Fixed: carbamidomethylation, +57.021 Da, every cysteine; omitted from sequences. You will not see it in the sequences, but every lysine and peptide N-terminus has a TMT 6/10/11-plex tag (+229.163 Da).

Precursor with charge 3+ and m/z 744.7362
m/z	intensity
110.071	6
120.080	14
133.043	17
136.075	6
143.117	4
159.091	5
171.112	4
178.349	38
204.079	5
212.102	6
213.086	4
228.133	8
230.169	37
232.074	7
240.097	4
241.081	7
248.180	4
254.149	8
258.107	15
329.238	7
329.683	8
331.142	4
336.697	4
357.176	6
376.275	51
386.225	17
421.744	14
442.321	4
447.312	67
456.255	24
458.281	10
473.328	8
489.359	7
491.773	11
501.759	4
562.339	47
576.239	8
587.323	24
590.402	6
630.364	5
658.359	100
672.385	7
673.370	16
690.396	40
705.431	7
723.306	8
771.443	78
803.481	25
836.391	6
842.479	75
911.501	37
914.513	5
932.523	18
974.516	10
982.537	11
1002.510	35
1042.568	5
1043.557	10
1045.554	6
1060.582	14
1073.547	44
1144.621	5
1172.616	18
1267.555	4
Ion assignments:
- y1 +K, 376.275
- y2 +A, 447.312
- y3 +D, 562.339
- y4 +Q, 690.396
- y5 +L, 803.481
- y6 +E, 932.523
- y7 +Q, 1060.582
- b1 +V, 329.238
- b2 +E, 458.281
- b3 +E, 587.323
- b4 +A, 658.359
- b5 +L, 771.443
- b6 +A, 842.479
- b7 +C, 1002.510
- b8 +A, 1073.547
- b9 +V, 1172.616
- y4-18, 672.385
- y4-17, 673.370
- y4-18(2+), 336.697
- y6-18, 914.513
- y7-18, 1042.568
- y7-17, 1043.557
- a4, 630.364
- a7, 974.516
- a8, 1045.554
- a9, 1144.621
- int(AV-28), 143.117
- int(AV), 171.112
- int(AC-28), 204.079
- int(VQ), 228.133
- int(AC), 232.074
- int(QE-18), 240.097
- int(QE), 258.107
- int(CAV), 331.142
- int(VQE), 357.176
- C(cam) immonium, 133.043
- whole tag, 230.169
Candidates:
* VEEALACAVQELQDAK [0.99]
Mods: only the fixed ones; Elemental formula: C90[13C]8H164N22[15N]2O32S; Calculated mass: 2231.1873 Da; Mass error: -0.2 ppm; Share of listed intensity explained: 75%; Bond coverage: 15 of 15; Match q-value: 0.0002; Source protein: FYVE and coiled-coil domain-containing protein 1 (FYCO1, Q9BQS8); Location: 922-937; Observed mass: 2231.187 Da; Order not fixed by the main ion series: none

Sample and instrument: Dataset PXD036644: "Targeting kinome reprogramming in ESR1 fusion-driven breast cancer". The study covers Homo sapiens and Mus musculus. Recorded for this sample: material: patient-derived xenograft tumor; clinical group: ER-positive breast cancer; fraction: 04. enzyme=trypsin. The mass spectrometer used was LTQ Orbitrap, with HCD as the fragmentation method.